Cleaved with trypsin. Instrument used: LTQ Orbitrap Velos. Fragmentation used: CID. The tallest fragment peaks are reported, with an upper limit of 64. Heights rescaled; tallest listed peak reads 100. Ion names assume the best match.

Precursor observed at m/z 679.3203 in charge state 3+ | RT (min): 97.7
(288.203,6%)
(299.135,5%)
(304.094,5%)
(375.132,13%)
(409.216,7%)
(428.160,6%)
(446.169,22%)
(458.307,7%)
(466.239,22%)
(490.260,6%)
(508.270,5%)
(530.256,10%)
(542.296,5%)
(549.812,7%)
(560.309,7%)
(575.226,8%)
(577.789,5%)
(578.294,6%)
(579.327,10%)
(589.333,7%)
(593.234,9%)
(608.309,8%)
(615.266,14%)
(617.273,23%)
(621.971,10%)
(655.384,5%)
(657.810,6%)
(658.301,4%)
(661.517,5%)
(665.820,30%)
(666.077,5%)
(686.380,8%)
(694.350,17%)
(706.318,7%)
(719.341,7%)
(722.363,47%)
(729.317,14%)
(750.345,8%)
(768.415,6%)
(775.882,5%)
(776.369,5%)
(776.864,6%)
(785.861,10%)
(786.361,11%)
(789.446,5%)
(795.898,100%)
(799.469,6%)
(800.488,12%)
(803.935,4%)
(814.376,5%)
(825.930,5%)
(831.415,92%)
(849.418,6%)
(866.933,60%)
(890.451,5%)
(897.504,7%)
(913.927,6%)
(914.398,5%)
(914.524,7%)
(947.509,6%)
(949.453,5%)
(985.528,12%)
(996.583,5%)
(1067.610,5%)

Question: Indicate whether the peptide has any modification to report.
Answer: Yes, it bears deamidation on N1.

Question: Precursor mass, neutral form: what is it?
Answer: Neutral mass: 2034.939 Da; formula: (m/z − 1.00728) × 3.

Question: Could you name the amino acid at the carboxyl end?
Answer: Arginine, symbol R.

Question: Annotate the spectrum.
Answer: 409.216 = y3 +YAR | 466.239 = y4 +G | 579.327 = y5 +L | 694.350 = y6 +D | 508.270 = y9 2+ +HAL | 608.309 = y11 2+ +AE | 665.820 = y12 2+ +D | 722.363 = y13 2+ +I | 795.898 = y14 2+ +F | 831.415 = y15 2+ +A | 866.933 = y16 2+ +A | 578.294 = y16 3+ | 621.971 = y17 3+ +M | 304.094 = b3 +N(deam)GM | 375.132 = b4 +A | 446.169 = b5 +A | 593.234 = b6 +F | 706.318 = b7 +I | 615.266 = b12 2+ | 729.317 = b14 2+ +LD | 785.861 = b15 2+ +L | 814.376 = b16 2+ +G | 428.160 = b5-H2O | 575.226 = b6-H2O | 776.864 = b15-H2O 2+ | 786.361 = b15 2+ M+1

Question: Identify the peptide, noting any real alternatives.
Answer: N(deam)GMAAFIDAEHALDLGYAR
Probability: 98%
Next best: nothing close